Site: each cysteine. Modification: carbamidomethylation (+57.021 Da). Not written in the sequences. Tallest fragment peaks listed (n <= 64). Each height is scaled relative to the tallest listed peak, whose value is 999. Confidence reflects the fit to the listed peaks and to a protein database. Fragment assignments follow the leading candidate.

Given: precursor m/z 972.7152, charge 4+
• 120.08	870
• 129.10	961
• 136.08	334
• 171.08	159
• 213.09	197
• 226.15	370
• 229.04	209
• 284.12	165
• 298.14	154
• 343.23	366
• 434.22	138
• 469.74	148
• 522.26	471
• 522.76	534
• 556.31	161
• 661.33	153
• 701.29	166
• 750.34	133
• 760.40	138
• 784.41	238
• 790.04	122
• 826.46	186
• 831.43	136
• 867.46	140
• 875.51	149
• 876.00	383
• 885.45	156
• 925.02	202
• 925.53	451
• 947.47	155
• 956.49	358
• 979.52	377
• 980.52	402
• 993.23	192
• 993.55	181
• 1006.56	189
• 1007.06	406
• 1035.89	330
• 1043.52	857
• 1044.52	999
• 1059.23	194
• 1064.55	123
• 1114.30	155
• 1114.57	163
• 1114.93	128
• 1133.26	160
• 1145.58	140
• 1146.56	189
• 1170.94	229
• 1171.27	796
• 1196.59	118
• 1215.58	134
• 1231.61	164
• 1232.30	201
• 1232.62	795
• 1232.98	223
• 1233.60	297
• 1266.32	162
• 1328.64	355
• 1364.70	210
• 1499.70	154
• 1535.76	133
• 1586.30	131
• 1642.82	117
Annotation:
1146.56 → y9
1215.58 → y21 2+
1328.64 → y23 2+
784.41 → b7
885.45 → b8
956.49 → b9
1642.82 → b15
867.46 → b8-H2O
434.22 → b8-H2O 2+
469.74 → b9-H2O 2+
120.08 → imm. F
136.08 → imm. Y
Suggested sequence: KICDPGLTAFEPEALGNLVEGMDFHRFYFENALS 60%
Precursor neutral mass: 3886.832 Da

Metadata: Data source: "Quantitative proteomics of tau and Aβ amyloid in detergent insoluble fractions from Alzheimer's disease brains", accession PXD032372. In terms of species, the sample is from Homo sapiens. Sample conditions: material: frontal cortex; clinical group: Alzheimer's disease. Proteins were proteolysed with Lys-N. Instrument: Orbitrap Eclipse (fragmentation by HCD).